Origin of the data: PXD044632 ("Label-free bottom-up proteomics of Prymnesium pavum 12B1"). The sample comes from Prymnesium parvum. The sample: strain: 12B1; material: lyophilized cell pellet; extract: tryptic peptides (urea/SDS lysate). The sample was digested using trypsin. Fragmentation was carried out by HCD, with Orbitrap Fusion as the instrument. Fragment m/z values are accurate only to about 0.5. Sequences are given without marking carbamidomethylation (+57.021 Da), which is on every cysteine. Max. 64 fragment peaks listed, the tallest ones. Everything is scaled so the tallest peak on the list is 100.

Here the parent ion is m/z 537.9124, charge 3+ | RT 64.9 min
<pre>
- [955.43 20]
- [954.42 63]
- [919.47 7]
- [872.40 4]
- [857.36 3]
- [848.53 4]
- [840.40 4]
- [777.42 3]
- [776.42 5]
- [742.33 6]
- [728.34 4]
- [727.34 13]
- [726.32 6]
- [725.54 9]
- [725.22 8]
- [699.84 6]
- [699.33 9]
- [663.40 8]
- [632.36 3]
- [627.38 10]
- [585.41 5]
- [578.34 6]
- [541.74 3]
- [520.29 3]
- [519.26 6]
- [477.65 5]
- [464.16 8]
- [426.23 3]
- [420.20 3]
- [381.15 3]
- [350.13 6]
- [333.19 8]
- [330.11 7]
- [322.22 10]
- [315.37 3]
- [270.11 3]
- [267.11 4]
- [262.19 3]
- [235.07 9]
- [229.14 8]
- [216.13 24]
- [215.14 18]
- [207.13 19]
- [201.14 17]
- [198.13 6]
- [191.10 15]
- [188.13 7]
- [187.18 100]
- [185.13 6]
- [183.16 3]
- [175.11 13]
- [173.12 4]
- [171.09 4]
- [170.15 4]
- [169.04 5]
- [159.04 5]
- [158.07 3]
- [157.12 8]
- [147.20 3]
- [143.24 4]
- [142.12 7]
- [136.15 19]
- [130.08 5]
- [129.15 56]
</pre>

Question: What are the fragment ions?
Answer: y1 +R (175.11), y2 +S (262.19), y3 +A (333.19), y4 +M (464.16), y5 +Y (627.38), y6 +D (742.33), y7 +D (857.36), y8 +P (954.42), y9^2+ +K (541.74), y10^2+ +S (585.41), y12^2+ +DL (699.33), b2 +DV (215.14), b3 +D (330.11), y1-18 (157.12), y6-17 (725.22), a2 (187.18), imm(Y) (136.15), y8 iso1 (955.43)

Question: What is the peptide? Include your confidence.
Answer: DVDLSKPDDYMASR (99%)

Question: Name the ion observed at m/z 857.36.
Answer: m/z 857.36 is assigned as y7, that is, the last 7 residues (DDYMASR), charge 1+.